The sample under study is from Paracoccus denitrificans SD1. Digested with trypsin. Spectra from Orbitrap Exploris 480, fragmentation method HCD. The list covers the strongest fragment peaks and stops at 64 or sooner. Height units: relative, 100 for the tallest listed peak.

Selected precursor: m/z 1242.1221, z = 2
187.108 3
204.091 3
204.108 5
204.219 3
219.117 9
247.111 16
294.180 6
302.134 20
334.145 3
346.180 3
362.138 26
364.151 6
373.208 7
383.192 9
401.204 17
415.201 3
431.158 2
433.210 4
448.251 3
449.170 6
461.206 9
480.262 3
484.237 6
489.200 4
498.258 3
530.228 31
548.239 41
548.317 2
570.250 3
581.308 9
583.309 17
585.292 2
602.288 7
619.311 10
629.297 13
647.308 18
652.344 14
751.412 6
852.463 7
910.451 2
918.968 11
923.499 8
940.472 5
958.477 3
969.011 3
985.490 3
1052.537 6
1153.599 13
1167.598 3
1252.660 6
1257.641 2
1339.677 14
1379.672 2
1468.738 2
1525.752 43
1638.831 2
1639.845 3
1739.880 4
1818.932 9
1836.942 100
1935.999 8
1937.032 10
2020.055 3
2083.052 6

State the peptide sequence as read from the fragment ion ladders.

Precursor: m/z 1242.1221; charge: 2+; neutral mass: 2482.230 Da.

y ladder, starting at 19.018 for water plus a proton, read from the C-terminus:
y2 294.180: +275.162 = a mass that would fit F + K
y3 480.262: +186.082 = W
y4 581.308: +101.046 = T
y5 652.344: +71.036 = A
y6 751.412: +99.068 = V
y7 852.463: +101.051 = T
y8 923.499: +71.036 = A
y9 1052.537: +129.038 = E
y10 1153.599: +101.062 = T
y11 1252.660: +99.061 = V
y12 1339.677: +87.017 = S
y13 1468.738: +129.061 = E
y14 1525.752: +57.014 = G
y15 1638.831: +113.079 = L/I
y16 1739.880: +101.049 = T
y17 1836.942: +97.062 = P
y18 1935.999: +99.057 = V
y19 2083.052: +147.053 = M(+15.99)
What remains between the final y ion and the whole peptide (MH+)? 400.18 = residues not identified by this step

b-ion ladder, read starting at the N-terminus, from a single proton (1.007):
b2 187.108: +186.101 = a mass that would fit S + V
b3 302.134: +115.026 = D
b4 401.204: +99.070 = V
b5 548.239: +147.035 = M(+15.99)
b6 647.308: +99.069 = V
b? 958.477: +311.169 = residues not identified by this step

Partial sequence: [gap 186.101]DVM[+15.9949]VPTLGESVTEATVATW[gap 275.162]. I and L are not distinguished.

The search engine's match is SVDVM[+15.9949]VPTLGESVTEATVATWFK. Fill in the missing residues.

186.101 Da is SV, whose residues add up to 186.100.
275.162 Da is FK, whose residues add up to 275.163.
Peptide mass: 2482.230 Da (calculated).

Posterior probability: 0.99
Identified fragments: [(1836.942, "y17"), (1525.752, "y14"), (548.239, "b5"), (530.228, "b5-H2O"), (362.138, "int. DVM[+15.9949]"), (302.134, "b3"), (647.308, "b6"), (583.309, "b6-CH4SO"), (401.204, "b4"), (247.111, "int. VM[+15.9949]"), (652.344, "y5"), (1339.677, "y12"), (1153.599, "y10"), (629.297, "b6-H2O"), (918.968, "y17²⁺"), (619.311, "a6"), (461.206, "int. VDVM[+15.9949]"), (383.192, "b4-H2O"), (1818.932, "y17-H2O"), (219.117, "int. VM[+15.9949]-CO"), (581.308, "y4"), (1935.999, "y18"), (923.499, "y8"), (373.208, "a4"), (852.463, "y7"), (484.237, "b5-CH4SO"), (1252.660, "y11"), (2083.052, "y19"), (1052.537, "y9"), (294.180, "y2"), (751.412, "y6"), (940.472, "b9-H2O"), (1739.880, "y16"), (346.180, "int. VM[+15.9949]V"), (1639.845, "y15 13C"), (187.108, "b2"), (958.477, "b9"), (480.262, "y3"), (498.258, "int. PTLGE"), (585.292, "int. PTLGES"), (1468.738, "y13"), (1638.831, "y15"), (910.451, "y17-NH3²⁺")]